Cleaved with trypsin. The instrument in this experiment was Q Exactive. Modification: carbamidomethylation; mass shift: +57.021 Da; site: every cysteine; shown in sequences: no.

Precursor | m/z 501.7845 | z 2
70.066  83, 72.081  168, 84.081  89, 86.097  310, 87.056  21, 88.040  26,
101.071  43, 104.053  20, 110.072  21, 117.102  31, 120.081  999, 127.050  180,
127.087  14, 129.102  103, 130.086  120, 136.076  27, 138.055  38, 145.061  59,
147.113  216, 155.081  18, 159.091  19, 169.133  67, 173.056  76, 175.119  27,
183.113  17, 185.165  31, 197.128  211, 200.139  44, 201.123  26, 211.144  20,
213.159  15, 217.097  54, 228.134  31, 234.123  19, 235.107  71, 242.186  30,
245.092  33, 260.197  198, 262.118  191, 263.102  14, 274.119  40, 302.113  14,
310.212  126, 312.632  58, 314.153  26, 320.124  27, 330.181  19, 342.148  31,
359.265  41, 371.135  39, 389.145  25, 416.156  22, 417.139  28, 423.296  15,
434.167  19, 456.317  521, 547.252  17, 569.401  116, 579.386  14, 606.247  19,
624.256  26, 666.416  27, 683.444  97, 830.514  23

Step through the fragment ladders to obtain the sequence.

Neutral precursor mass: 1001.554 Da, from m/z 501.7845 at charge 2+.

The y series goes from the C-terminus, and its starting value is water plus a proton (19.018):
y1 147.113: +128.095 = K
y2 260.197: +113.084 = L/I
y3 359.265: +99.068 = V
y4 456.317: +97.052 = P
y5 569.401: +113.084 = L/I
y6 683.444: +114.043 = N
y7 830.514: +147.070 = F
Subtracting the last y ion from MH+: 172.05 = a gap that could be D + G

Beginning at a proton (1.007), read the b ions from the N-terminus:
b2 173.056: +172.049 = a gap that could be D + G
b3 320.124: +147.068 = F
b4 434.167: +114.043 = N
b5 547.252: +113.085 = L/I

What the steps support is (172.049 Da)FNLPVLK; they leave the rest open. Leu and Ile weigh the same, so both are written L.

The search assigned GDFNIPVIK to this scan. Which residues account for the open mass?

The gap of 172.049 is GD, calculated 172.048.
Peptide mass: 1001.555 Da (calculated).

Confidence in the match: 99%
Peak assignments: imm F = 120.08; y4+ = 456.32; imm L/I = 86.10; y1+ = 147.11; PV internal = 197.13; y2+ = 260.20; FN internal = 262.12; imm V = 72.08; IPV internal = 310.21; y1-NH3+ = 130.09; y5+ = 569.40; y1-H2O+ = 129.10; y6+ = 683.44; imm K-NH3 = 84.08; imm P = 70.07; b2+ = 173.06; DF-CO internal = 235.11; PV-CO internal = 169.13; a2+ = 145.06; NI-CO internal = 200.14; y3+ = 359.27; VI-CO internal = 185.17; NI internal = 228.13; y2-H2O+ = 242.19; b4-NH3+ = 417.14; y6-NH3+ = 666.42; b3+ = 320.12; imm D = 88.04; y7+ = 830.51; b4-H2O+ = 416.16; imm N = 87.06; IP internal = 211.14; FN-CO internal = 234.12; b4+ = 434.17; b5+ = 547.25; VI internal = 213.16; IPVI internal = 423.30; b3-H2O+ = 302.11; DF internal = 263.10